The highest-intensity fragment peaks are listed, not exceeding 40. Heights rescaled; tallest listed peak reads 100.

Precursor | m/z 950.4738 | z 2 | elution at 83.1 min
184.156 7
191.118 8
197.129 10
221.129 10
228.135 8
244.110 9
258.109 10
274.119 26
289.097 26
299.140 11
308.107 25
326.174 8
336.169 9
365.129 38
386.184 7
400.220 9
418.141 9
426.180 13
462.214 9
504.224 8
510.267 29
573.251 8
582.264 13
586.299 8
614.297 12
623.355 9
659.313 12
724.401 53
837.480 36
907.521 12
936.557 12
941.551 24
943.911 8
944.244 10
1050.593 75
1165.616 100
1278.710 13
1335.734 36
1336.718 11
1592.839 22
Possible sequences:
#1 FC[Carbamidomethyl]GAEGLN[Deamidated]NVITLSTFR 0.90
Formula: C83H130N22O27S | Calculated monoisotopic mass: 1898.9196 Da | Stretches of unproven order: F1-C2, A4-E5, S14-R17
Peak labels:
258.11: int. GAE
289.10: int. C[Carbamidomethyl]GA
308.11: b2
365.13: b3
418.14: int. C[Carbamidomethyl]GAE
510.27: y4
623.36: y5
724.40: y6
837.48: y7
936.56: y8
1050.59: y9
1165.62: y10
1278.71: y11
1335.73: y12
1592.84: y15

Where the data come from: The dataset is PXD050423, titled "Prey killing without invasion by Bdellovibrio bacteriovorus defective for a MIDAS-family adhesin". Conditions of this sample: organism: Escherichia coli prey with Bdellovibrio bacteriovorus predator; strain: B. bacteriovorus HD100 Δbd0875 on E. coli S17-1; material: empty bdelloplasts enriched by Percoll gradient; genotype: predator deletion of bd0875 (MIDAS adhesin). Proteins were proteolysed with trypsin. Acquisition details: instrument Q Exactive, fragmentation HCD.